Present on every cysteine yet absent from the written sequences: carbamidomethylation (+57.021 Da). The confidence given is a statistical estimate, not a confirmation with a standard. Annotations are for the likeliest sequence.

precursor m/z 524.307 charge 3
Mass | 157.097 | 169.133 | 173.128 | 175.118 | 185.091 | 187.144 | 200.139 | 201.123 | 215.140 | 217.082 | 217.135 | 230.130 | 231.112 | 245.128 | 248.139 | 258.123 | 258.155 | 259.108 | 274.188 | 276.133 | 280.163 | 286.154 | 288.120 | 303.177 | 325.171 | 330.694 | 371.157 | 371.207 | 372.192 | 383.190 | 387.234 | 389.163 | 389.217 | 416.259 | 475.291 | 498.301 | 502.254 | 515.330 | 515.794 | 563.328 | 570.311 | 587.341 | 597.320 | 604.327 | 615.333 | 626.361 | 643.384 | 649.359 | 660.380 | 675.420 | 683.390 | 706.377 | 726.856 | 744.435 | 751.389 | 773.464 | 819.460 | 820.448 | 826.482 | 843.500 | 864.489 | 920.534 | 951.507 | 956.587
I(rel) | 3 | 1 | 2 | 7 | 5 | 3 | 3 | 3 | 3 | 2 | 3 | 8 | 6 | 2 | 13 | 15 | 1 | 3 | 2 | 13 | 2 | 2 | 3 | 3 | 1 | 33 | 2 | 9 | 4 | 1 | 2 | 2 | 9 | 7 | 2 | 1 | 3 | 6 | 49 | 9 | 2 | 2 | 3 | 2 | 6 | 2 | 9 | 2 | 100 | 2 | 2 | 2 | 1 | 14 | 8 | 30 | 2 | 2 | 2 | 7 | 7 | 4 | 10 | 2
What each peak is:
y1: 175.118
y2: 274.188
y4: 515.330
y5: 643.384
y6: 744.435
y7: 843.500
y8: 956.587
b2: 215.140
b5: 502.254
b6: 615.333
y4-NH3: 498.301
y5-NH3: 626.361
y7-NH3: 826.482
b6-H2O: 597.320
a2: 187.144
a6: 587.341
Ranking:
1. ITSEALLVTQQLVR 0.90
Modifications: none
Theoretical neutral mass: 1569.9090 Da
Intensity explained: 15%
Bond coverage: 9 of 13
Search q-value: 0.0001
Order taken from the database: I1-T2, S3-A5, Q11-L12
Probably mixed in: QFLPFLQR, charge 2, m/z 524.80; its peaks: b2 276.133, y2 303.177, b3 389.217, y3 416.259, y4 563.328, y5 660.380, y6 773.464, y7 920.534

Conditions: The biological source of the sample is Cricetulus griseus. Experimental condition: strain: CHO-K1 (monoclonal antibody producing); material: cells; medium: SFM-II; treatment: 37 °C (no shift). Digestion protease: trypsin. MS/MS on Orbitrap Eclipse, fragmentation by HCD.